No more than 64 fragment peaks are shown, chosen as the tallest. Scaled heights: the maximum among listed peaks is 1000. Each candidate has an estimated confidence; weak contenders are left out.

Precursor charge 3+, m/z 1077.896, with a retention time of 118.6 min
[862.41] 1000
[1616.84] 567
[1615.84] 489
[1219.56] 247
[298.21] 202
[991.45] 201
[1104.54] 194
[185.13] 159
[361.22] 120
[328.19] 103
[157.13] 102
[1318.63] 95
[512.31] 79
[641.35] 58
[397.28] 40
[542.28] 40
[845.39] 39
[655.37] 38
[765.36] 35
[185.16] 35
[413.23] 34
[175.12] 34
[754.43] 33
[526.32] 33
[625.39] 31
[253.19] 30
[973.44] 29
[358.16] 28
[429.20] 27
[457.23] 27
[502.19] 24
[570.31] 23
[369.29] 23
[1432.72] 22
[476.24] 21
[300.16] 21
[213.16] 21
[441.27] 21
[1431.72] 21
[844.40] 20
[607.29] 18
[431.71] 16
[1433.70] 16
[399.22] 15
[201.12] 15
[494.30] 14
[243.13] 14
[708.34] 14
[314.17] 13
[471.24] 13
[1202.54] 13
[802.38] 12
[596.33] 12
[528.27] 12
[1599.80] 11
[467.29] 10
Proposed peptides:
  VLQ[Deamidated]GLEIELQSQLSMKASLENSLEETKGR | highly likely, 85%
  another sequence or form | less likely, 15%
Calculated monoisotopic mass: 3230.6704 Da; Explained intensity: 6%; Bond coverage: 6 of 28; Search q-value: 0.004; Protein: Keratin, type I cytoskeletal 16 (KRT16, P08779); Neutral mass: 3230.666 Da
Interpreted peaks: 175.12 [y1] | 185.16 [a2] | 213.16 [b2] | 399.22 [b4] | 494.30 [b5-H2O] | 512.31 [b5] | 641.35 [b6] | 754.43 [b7]

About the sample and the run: The sample analysed here came from Homo sapiens. HEK293T lysates immunoprecipitated with anti-FLAG M2 magnetic beads; on-bead reduction, chloroacetamide alkylation and trypsin digestion; C18 desalting; nano-LC on a 50 cm PepMap C18 column over 180 min; Orbitrap Fusion, data-dependent CID, Top speed. Recorded for this sample: strain: HEK293T; material: cells; genotype: 3x-FLAG-viperin overexpression; treatment: anti-FLAG pull-down; extract: anti-FLAG immunoprecipitation. The protein sample was treated with trypsin for digestion. Instrument: Orbitrap Fusion (fragmentation by HCD).